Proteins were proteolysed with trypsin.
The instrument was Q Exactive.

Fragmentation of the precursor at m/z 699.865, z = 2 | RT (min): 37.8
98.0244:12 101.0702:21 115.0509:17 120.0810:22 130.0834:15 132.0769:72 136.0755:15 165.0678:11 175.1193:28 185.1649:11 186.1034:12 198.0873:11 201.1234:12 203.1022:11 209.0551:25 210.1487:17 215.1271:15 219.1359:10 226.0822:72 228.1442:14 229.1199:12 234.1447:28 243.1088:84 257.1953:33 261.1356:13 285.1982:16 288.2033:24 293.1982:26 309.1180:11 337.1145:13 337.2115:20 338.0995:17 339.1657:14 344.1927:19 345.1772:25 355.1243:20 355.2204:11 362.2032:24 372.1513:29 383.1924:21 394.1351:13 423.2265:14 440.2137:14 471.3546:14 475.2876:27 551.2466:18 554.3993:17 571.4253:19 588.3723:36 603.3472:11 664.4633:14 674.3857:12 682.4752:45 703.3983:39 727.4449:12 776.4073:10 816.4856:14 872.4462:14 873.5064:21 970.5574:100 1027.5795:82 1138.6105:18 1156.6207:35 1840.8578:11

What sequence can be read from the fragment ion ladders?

The precursor m/z of 699.865 at charge 2+ translates to a neutral mass of 1397.715 Da.

y fragments, read from the C-terminus, starting with one water and one proton (19.018):
y2 234.1447: +215.1269 = maybe K + S; order not shown
y3 362.2032: +128.0585 = Q
y4 475.2876: +113.0844 = L/I
y5 588.3723: +113.0847 = L/I
y6 703.3983: +115.0260 = D
y7 816.4856: +113.0873 = L/I
y8 873.5064: +57.0208 = G
y9 970.5574: +97.0510 = P
y10 1027.5795: +57.0221 = G
y11 1156.6207: +129.0412 = E
The whole peptide (MH+) lies 242.10 above the last y ion, matching maybe N + Q; order not shown

Series: b; read from: N-terminus; start: a proton (1.007):
b2 243.1088: +242.1015 = maybe N + Q; order not shown
b3 372.1513: +129.0425 = E

Sequence with mass gaps: (242.1015 Da)EGPGLDLLQ(215.1269 Da). Any L could be I.

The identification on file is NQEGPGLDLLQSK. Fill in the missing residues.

Gap 242.1015 -> NQ (242.102)
Gap 215.1269 -> SK (215.127)
The whole peptide comes to 1397.715 Da, against 1397.715 measured.

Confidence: 0.99
Peak labels: {"y9": 970.5574, "b2": 243.1088, "y10": 1027.5795, "b2-NH3": 226.0822, "y6": 703.3983, "y5": 588.3723, "y11": 1156.6207, "b3": 372.1513, "y2": 234.1447, "y4": 475.2876, "y3-NH3": 345.1772, "y3": 362.2032, "int. PGLD": 383.1924, "y8": 873.5064, "immonium Q": 101.0702, "b3-NH3": 355.1243, "y3-H2O": 344.1927, "y11-H2O": 1138.6105, "y7": 816.4856, "int. LD": 229.1199, "int. LD-CO": 201.1234}